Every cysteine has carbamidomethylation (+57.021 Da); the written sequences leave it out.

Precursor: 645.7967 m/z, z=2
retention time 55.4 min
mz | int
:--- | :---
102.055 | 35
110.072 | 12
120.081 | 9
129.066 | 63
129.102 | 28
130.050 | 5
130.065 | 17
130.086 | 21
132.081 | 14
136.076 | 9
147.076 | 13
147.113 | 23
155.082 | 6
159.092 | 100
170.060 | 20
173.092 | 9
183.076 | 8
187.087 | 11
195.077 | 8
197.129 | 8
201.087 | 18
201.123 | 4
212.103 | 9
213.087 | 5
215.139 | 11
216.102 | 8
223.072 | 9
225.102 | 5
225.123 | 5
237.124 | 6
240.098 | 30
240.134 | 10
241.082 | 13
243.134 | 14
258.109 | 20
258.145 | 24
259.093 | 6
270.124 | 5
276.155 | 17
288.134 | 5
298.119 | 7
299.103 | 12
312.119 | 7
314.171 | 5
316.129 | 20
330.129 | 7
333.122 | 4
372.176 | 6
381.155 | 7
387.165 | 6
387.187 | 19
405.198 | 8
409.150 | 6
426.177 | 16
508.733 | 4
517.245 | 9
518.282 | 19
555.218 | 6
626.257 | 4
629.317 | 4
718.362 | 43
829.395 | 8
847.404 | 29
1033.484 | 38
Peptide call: EQWEAELEEK
Confidence: high, 99%
Modifications: none | Elemental formula: C56H83N13O22 | Share of listed intensity explained: 70%
Assignments: y1 = 147.11 | y2 = 276.16 | y3 = 405.20 | y4 = 518.28 | y6 = 718.36 | y7 = 847.40 | y8 = 1033.48 | y8^2 = 517.25 | b2 = 258.11 | y1-18 = 129.10 | y1-17 = 130.09 | y2-18 = 258.15 | y3-18 = 387.19 | y5-18 = 629.32 | y7-18 = 829.40 | y8-17^2 = 508.73 | b2-18 = 240.10 | b2-17 = 241.08 | b3-18 = 426.18 | b4-18 = 555.22 | b5-18 = 626.26 | a1 = 102.06 | internal EA-28 = 173.09 | internal EA-18 = 183.08 | internal EA = 201.09 | internal EL-28 = 215.14 | internal EL-18 = 225.12 | internal EL = 243.13 | internal EE = 259.09 | internal WE-28 = 288.13 | internal WE-18 = 298.12 | internal EAE-18 = 312.12 | internal AEL = 314.17 | internal WE = 316.13 | internal EAE = 330.13 | internal ELE = 372.18 | internal WEA = 387.17 | imm. W = 159.09

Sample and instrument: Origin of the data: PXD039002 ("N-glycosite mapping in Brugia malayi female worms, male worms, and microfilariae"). Organism of origin: Brugia malayi. Recorded for this sample: material: microfilariae; time: microfilariae; treatment: PNGase F deglycosylation in 18O water; extract: total tryptic peptides (no enrichment). Protein digestion was performed with trypsin. Spectra were recorded on Q Exactive using HCD fragmentation.